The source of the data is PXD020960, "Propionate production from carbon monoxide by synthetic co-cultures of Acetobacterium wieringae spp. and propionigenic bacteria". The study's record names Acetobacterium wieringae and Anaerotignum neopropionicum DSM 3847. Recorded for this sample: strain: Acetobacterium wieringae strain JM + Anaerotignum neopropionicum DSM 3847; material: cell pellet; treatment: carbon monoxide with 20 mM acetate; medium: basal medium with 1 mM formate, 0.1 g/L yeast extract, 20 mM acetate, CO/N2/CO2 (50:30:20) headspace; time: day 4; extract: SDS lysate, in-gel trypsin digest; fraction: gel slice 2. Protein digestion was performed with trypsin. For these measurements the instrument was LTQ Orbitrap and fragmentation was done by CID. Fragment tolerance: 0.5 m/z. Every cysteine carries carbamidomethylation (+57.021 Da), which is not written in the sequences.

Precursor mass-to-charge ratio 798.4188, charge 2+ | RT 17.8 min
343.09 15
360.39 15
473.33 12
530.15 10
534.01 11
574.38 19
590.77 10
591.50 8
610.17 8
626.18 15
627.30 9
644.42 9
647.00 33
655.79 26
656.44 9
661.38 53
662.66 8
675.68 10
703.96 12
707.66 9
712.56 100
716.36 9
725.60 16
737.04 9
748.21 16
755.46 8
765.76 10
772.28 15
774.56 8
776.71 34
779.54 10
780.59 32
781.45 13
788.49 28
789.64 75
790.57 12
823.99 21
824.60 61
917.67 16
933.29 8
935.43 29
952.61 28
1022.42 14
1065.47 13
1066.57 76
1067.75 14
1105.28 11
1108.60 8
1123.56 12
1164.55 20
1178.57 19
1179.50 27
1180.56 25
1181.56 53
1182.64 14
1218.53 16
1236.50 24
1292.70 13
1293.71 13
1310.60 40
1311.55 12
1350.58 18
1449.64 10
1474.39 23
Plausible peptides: {"TAIEDNKYSTINVK": "almost certain"}
PTMs: none
Formula: C69H114N18O25
Calculated monoisotopic mass: 1594.8203 Da
Precursor mass error: +1.8 ppm
Backbone bonds with an ion: 12 of 13
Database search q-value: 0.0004
Source protein: Endo-1,4-beta-xylanase A (xynA1_11, A0A136WAY2)
Residues: 450-463
Protein's organism: Anaerotignum neopropionicum
Residues the ladder does not order: T1-A2
Ions assigned: y4 = 473.33; y5 = 574.38; y6 = 661.38; y7 = 824.60; y8 = 952.61; y9 = 1066.57; y9^2 = 534.01; y10 = 1181.56; y10^2 = 591.50; y11 = 1310.60; y11^2 = 655.79; y12^2 = 712.56; b5 = 530.15; b7 = 772.28; b8 = 935.43; b9 = 1022.42; b10 = 1123.56; b11 = 1236.50; b12 = 1350.58; b13 = 1449.64; y10-NH3 = 1164.55; y11-H2O^2 = 647.00; b6-H2O = 626.18; b7-NH3 = 755.46; b11-H2O = 1218.53; y6-NH3 or b6 = 644.42; prec-H2O^2 = 789.64; y9 iso1 = 1067.75; y10 iso1 = 1182.64; y11 iso1 = 1311.55